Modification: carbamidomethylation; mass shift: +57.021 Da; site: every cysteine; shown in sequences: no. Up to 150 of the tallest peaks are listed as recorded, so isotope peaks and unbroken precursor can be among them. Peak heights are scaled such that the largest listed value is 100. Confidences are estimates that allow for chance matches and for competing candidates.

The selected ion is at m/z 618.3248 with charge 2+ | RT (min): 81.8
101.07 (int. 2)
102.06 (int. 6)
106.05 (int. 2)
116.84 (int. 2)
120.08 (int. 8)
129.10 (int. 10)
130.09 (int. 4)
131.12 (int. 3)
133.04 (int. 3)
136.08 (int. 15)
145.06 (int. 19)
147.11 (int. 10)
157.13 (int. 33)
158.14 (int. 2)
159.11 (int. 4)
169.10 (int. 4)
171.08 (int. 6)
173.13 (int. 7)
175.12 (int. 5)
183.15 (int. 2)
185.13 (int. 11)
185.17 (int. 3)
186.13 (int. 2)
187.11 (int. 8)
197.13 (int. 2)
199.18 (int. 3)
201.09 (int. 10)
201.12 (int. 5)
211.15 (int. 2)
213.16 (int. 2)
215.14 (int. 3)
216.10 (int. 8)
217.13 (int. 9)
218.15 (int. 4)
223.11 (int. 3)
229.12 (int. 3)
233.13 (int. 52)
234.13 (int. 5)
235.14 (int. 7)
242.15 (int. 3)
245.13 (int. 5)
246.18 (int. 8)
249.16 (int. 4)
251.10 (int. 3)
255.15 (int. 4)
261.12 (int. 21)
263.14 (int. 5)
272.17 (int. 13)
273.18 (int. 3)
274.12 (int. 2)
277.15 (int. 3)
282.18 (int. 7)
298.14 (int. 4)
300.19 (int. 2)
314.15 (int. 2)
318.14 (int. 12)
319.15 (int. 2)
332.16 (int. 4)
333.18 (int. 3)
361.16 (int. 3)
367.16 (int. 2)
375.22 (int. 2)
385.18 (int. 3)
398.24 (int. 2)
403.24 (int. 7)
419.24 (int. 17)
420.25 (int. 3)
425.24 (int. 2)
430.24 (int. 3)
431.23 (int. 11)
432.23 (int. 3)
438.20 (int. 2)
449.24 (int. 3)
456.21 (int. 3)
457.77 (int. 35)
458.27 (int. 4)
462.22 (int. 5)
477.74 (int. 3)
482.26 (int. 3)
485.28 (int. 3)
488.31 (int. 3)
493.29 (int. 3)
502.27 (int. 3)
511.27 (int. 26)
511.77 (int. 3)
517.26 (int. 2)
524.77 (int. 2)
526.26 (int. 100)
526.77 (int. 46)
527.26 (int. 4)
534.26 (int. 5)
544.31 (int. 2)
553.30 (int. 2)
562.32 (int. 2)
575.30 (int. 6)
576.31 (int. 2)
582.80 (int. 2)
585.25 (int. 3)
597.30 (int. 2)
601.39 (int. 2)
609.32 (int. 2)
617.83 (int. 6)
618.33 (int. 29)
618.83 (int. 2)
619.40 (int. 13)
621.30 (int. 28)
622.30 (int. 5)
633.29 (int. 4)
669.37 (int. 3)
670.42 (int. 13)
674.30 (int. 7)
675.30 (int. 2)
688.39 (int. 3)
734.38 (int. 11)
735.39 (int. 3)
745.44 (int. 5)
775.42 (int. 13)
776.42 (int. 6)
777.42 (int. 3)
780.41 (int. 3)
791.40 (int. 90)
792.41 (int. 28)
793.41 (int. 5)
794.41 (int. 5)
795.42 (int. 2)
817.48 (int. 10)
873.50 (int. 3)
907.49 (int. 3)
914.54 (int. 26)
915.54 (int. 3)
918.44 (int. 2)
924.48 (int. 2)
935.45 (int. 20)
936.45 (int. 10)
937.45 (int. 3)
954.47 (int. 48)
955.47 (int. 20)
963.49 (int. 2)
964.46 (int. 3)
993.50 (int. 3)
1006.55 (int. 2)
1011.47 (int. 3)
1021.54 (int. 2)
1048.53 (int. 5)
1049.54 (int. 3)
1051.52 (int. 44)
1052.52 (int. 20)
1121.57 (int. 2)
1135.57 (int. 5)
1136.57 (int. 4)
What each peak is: 120.08 is immonium F, 136.08 is immonium Y, 157.13 is a2, 158.14 is a2 M+1, 173.13 is IS-CO internal, 175.12 is y1, 183.15 is LP-CO internal, 185.13 is b2, 201.12 is IS internal, 211.15 is LP internal, 217.13 is FP-CO internal, 233.13 is PY-CO internal, 234.13 is PY-CO internal M+1, 245.13 is FP internal, 255.15 is y2-NH3, 261.12 is PY internal, 272.17 is y2, 273.18 is y2 M+1, 282.18 is b3, 318.14 is PYG internal, 319.15 is PYG internal M+1, 419.24 is y3, 420.25 is y3 M+1, 431.23 is LPYG internal, 432.23 is LPYG internal M+1, 477.74 is y8²⁺, 502.27 is b5, 517.26 is y9-H2O²⁺, 526.26 is y9²⁺, 526.77 is y9²⁺ M+1, 527.26 is y9²⁺ M+2, 582.80 is y10²⁺, 609.32 is prec-H2O²⁺, 621.30 is y5, 622.30 is y5 M+1, 633.29 is PYGISD internal, 734.38 is y6, 735.39 is y6 M+1, 791.40 is y7, 792.41 is y7 M+1, 793.41 is y7 M+2, 794.41 is y7 M+3, 954.47 is y8, 955.47 is y8 M+1, 1051.52 is y9, 1052.52 is y9 M+1
Assignment: ALPYGISDFPR
Chance of being right: 0.75
Alternative assignments: ALPYGLSDFPR [0.25]
Neutral mass: 1234.635 Da
Further peaks fit a co-eluting peptide: VSICSIIEDAK (2+, m/z 617.82): 147.11 is y1, 187.11 is b2, 218.15 is y2, 300.19 is b3, 333.18 is y3, 462.22 is y4, 575.30 is y5, 688.39 is y6, 775.42 is y7, 935.45 is y8, 1048.53 is y9, 1135.57 is y10

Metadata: Digest: trypsin. Fragment spectra were generated by HCD and measured on Orbitrap Exploris 480.